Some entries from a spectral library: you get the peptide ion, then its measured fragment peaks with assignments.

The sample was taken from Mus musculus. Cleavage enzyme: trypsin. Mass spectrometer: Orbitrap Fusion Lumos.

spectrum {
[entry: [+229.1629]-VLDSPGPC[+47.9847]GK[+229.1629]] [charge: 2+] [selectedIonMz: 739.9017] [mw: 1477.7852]
m/z  intensity (%)  Annotation
173.149  2
176.159  1
178.323  7
230.170  21  intact tag
247.196  1
248.181  2
301.244  7  a1
313.244  4
329.238  16  b1
376.276  30  y1
414.328  2  a2
415.287  1  y2-H2O
432.294  1
433.297  100  y2
442.323  11  b2
459.349  1
485.364  1
502.319  2
512.304  1
557.349  43  b3
581.361  3
584.291  6  y3
599.371  2
616.386  5  a4
626.371  3  b4-H2O
644.381  33  b4
681.344  5  y4
689.908  4
690.895  2
698.913  10
706.881  1
717.889  3
723.424  2  b5-H2O
753.446  3
770.462  1  a6
780.445  1  b6-H2O
798.455  13  b6
817.408  1
835.417  18  y6
840.479  1
895.508  4  b7
920.539  4
922.450  1  y7
938.550  39
946.518  2
964.529  7
1021.550  4
}
P(correct): 0.90

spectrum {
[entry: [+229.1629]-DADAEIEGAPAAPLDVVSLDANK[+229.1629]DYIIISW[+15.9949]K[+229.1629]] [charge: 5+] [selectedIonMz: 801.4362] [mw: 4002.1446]
m/z  intensity (%)  Annotation
102.055  10  Imm-E
120.081  12
136.076  4  Imm-Y
141.102  6  internal AP-CO
169.097  16  internal AP
183.149  6
187.071  5  internal AD
230.170  18  intact tag
240.134  17  internal APA
241.082  4
243.134  7  internal EI
258.108  4  internal ADA
300.155  5  internal IEG
326.171  23  internal PLD
376.275  31  y1
397.244  6
422.716  10
425.239  14  internal PLDV
487.237  7
489.360  4
515.748  6
523.343  4
524.308  4  internal PLDVV
531.261  17  b3
565.298  9  internal PAAPLD
578.350  18  y2
593.864  5
602.298  19  b4
643.398  5
658.372  6  internal DANK[+229.1629]
664.369  8
665.381  51  y3
700.912  6
703.346  9  a5
730.337  6
731.341  100  b5
758.425  12
758.925  16
763.431  5
773.398  4
773.476  17
778.465  26  y4
814.967  5
844.424  29  b6
879.485  4
879.988  5
891.550  13  y5
908.498  5
913.033  13  y11(2+)
942.508  6
943.009  12
951.512  4
952.013  6
970.547  11  y12(2+)
973.465  8  b7
1027.089  5  y13(2+)
1030.488  19  b8
1049.547  5
1070.605  17  y14(2+)
1073.529  7  a9
1101.525  27  b9
1120.139  10  y15(2+)
1169.676  6  y16(2+)
1332.255  10  y19(2+)
}
P(correct): 0.90

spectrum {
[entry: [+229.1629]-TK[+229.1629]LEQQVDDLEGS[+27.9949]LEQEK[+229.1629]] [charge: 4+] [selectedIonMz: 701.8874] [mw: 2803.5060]
m/z  intensity (%)  Annotation
101.071  3  Imm-Q
102.055  8  Imm-E
120.081  8
201.123  4
230.170  25  intact tag
240.098  8  internal EQ-H2O
240.134  3
241.082  5
243.134  8  internal LE
245.095  6
248.181  4
258.108  5  internal EQ
308.187  10  y3-H2O(2+)
343.143  4
376.276  56  y1
415.281  5
465.805  11  b4(2+)
487.308  7  y2-H2O
505.318  46  y2
529.834  9  b5(2+)
553.337  9
579.866  4
593.863  28  b6(2+)
599.882  4
603.368  8
615.366  4  y3-H2O
616.350  17  y3-NH3
617.365  36
633.377  45  y3
643.398  17  b7(2+)
645.876  15
673.381  4
674.367  8
676.902  6
677.403  10
690.900  36
691.399  45
727.383  6
733.945  3
744.409  9  y4-H2O
745.399  4  y4-NH3
747.442  19
747.942  25
749.916  4  b9-NH3(2+)
757.923  5
758.425  100  b9(2+)
762.419  24  y4
764.442  12
771.929  6
772.434  9
788.436  3
800.970  4
814.967  31  b10(2+)
820.984  4
879.488  18  b11(2+)
885.505  4
907.998  9  b12(2+)
933.504  5
942.509  43
948.527  5
956.514  6  b13-H2O(2+)
965.515  6  b13(2+)
1047.553  4  y7
1087.077  4
}
P(correct): 0.90

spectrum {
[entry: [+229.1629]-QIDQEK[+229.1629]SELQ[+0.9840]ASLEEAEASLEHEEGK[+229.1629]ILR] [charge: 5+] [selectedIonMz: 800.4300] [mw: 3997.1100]
m/z  intensity (%)  Annotation
102.055  16  Imm-E
173.128  11  internal SL-CO
175.119  14  y1
178.325  11
183.076  7
201.087  11  internal Q[+0.9840]A
201.123  6  internal SL
215.139  7  internal EL-CO
219.174  18
230.170  19  intact tag
241.081  6  internal EE-H2O
243.134  16  internal EL
259.092  10  internal EE
312.119  7
358.229  13  b1
376.275  10
466.925  7
471.313  10  b2
537.330  9  y7(2+)
586.340  30  b3
600.853  40  b6(2+)
605.859  42  y8(2+)
635.363  8  b7-H2O(2+)
644.369  21  b7(2+)
670.380  28  y9(2+)
694.893  11
699.885  7  b8-H2O(2+)
708.389  7
708.891  98  b8(2+)
714.399  8  b4
726.923  28  y10(2+)
751.436  8
765.433  64  b9(2+)
770.439  61  y11(2+)
797.452  7
805.957  80  y12(2+)
815.566  15  y5
815.956  11
829.453  7
829.954  100  b10(2+)
861.473  15  y13-H2O(2+)
865.472  66  b11(2+)
870.478  67  y13(2+)
894.991  12
899.983  97  b12-H2O(2+)
905.997  71  y14(2+)
908.488  6
908.988  94  b12(2+)
944.609  10  y6
951.531  8
956.525  23  b13-H2O(2+)
961.513  19  y15-H2O(2+)
965.531  21  b13(2+)
970.518  54  y15(2+)
1016.040  9
1017.031  9
1026.034  15  y16-H2O(2+)
1030.052  39  b14(2+)
1035.039  37  y16(2+)
1073.651  11  y7
1091.581  8  y17(2+)
1094.573  16  b15(2+)
1130.094  8  b16(2+)
1210.711  12  y8
}
P(correct): 0.98